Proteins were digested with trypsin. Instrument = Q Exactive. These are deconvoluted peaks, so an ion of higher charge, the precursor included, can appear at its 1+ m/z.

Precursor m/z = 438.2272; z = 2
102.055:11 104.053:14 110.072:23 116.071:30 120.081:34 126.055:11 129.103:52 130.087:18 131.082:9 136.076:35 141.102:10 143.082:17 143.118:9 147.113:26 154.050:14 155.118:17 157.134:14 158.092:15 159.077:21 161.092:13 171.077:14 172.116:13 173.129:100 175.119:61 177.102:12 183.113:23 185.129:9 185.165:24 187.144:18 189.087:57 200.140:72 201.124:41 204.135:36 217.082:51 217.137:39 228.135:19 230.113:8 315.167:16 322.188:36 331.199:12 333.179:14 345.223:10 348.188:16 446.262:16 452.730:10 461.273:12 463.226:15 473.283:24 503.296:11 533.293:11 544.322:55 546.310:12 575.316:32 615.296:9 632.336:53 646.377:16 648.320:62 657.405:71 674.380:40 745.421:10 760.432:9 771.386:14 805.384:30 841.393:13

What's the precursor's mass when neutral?
Neutral mass: 874.440 Da; formula: (m/z − 1.00728) × 2.

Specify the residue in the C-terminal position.
Lysine, symbol K.

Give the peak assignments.
200.140 is a2; 648.320 is y6; 129.103 is y1-H2O; 204.135 is y2; 147.113 is y1; 228.135 is b2; 130.087 is y1-NH3; 315.167 is b3; 446.262 is y4; 333.179 is y3; 102.055 is imm. E

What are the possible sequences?
* NLSDLEGK | confident